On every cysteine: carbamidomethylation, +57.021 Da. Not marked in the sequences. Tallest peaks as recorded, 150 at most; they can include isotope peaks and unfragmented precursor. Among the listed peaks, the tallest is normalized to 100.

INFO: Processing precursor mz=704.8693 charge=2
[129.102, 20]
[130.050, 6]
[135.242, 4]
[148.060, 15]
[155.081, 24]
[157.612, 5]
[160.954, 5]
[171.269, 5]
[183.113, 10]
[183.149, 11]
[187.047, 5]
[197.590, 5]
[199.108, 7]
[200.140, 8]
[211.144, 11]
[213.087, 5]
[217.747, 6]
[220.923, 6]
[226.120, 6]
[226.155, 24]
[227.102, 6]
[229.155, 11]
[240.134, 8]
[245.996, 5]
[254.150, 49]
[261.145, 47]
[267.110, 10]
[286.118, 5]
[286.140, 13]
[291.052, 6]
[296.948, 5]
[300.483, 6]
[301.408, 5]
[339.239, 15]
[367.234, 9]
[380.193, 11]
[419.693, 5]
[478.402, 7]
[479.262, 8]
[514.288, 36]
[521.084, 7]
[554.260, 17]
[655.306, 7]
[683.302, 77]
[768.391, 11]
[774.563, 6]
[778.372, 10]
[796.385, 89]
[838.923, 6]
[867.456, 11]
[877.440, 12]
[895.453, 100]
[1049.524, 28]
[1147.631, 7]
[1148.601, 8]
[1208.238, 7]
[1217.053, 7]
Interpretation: SSLEHELVPGVIE, high
Precursor mass error: -0.4 ppm
Explained intensity: 68%
Cleavages seen: 7 of 12
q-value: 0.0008
Protein match: Probable isocitrate dehydrogenase [NAD] subunit beta, mitochondrial (idhb-1, Q93353)
Location: 169-181
Cleavage: one end was not made by the enzyme
Order taken from the database: S1-H5, P9-G10
Matched peaks:
  148.06 y1
  261.15 y2
  514.29 y5
  554.26 b5
  683.30 b6
  796.39 b7
  895.45 b8
  1049.52 b10
  1148.60 b11
  130.05 y1-H2O
  778.37 b7-H2O
  877.44 b8-H2O
  655.31 a6
  768.39 a7
  867.46 a8
  155.08 int(PG)
  254.15 int(VPG)
  267.11 int(EH)
  367.23 int(LVPG)
  380.19 int(LEH)
  479.26 int(HELV)

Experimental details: Taxon: Caenorhabditis elegans. Sample conditions: strain: syp-4::ha(ie29); gfp::cosa-1(meIs8); genotype: HA-tagged SYP-4, GFP-tagged COSA-1; material: meiotic nuclei from germline; time: young adult (48 hours after L1); medium: peptone-enriched nematode growth medium with E. coli OP50; treatment: bait: anti-HA antibody (SYP-4::HA); extract: anti-HA immunoprecipitation, in-gel digestion. The enzyme used for digestion was chymotrypsin.